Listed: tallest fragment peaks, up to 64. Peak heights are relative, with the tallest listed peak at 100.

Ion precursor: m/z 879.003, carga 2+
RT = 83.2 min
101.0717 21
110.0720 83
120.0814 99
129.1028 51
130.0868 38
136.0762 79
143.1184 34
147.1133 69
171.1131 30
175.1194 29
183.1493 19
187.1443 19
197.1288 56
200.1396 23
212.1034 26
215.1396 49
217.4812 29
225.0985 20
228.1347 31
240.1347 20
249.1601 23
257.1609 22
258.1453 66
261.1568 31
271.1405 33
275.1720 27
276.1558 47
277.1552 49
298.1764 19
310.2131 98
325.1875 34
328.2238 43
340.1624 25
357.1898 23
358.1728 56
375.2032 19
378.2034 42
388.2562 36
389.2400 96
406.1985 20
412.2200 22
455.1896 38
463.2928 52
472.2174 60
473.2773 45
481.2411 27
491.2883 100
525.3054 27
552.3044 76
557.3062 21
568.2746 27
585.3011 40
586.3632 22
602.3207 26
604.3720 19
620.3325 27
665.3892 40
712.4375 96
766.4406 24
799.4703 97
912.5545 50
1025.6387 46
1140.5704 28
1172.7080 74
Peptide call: DK(gg)NIFLLSPNLLQK (confidence 99%)
Modified residues: a diglycine remnant of ubiquitin on K2
Formula: C80H133N21O23
Cleavages seen: 10 of 13
Protein: Peroxisomal ATPase PEX1 (PEX1, O43933)
Species: Homo sapiens
Precursor neutral mass: 1755.991 Da
Peak annotations:
101.0717 21 Q immonium
110.0720 83 ?
120.0814 99 F immonium
129.1028 51 y1-H2O
130.0868 38 y1-NH3
136.0762 79 ?
143.1184 34 ?
147.1133 69 y1
171.1131 30 ?
175.1194 29 ?
183.1493 19 ?
187.1443 19 ?
197.1288 56 ?
200.1396 23 ?
212.1034 26 ?
215.1396 49 ?
217.4812 29 ?
225.0985 20 ?
228.1347 31 ?
240.1347 20 ?
249.1601 23 ?
257.1609 22 y2-H2O
258.1453 66 y2-NH3
261.1568 31 ?
271.1405 33 ?
275.1720 27 y2
276.1558 47 ?
277.1552 49 ?
298.1764 19 int. LSP
310.2131 98 ?
325.1875 34 int. PNL
328.2238 43 ?
340.1624 25 b2-H2O
357.1898 23 ?
358.1728 56 b2
375.2032 19 int. NIF
378.2034 42 ?
388.2562 36 y3
389.2400 96 ?
406.1985 20 ?
412.2200 22 int. LSPN
455.1896 38 b3-NH3
463.2928 52 ?
472.2174 60 b3
473.2773 45 ?
481.2411 27 ?
491.2883 100 ?
525.3054 27 ?
552.3044 76 ?
557.3062 21 a4
568.2746 27 b4-NH3
585.3011 40 b4
586.3632 22 ?
602.3207 26 ?
604.3720 19 ?
620.3325 27 ?
665.3892 40 ?
712.4375 96 y6
766.4406 24 ?
799.4703 97 y7
912.5545 50 y8
1025.6387 46 y9
1140.5704 28 ?
1172.7080 74 y10

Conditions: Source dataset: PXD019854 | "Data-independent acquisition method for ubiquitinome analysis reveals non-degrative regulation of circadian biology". Sample origin: Homo sapiens. Proteolysis was carried out with trypsin. The mass spectrometer used was Q Exactive, with HCD as the fragmentation method.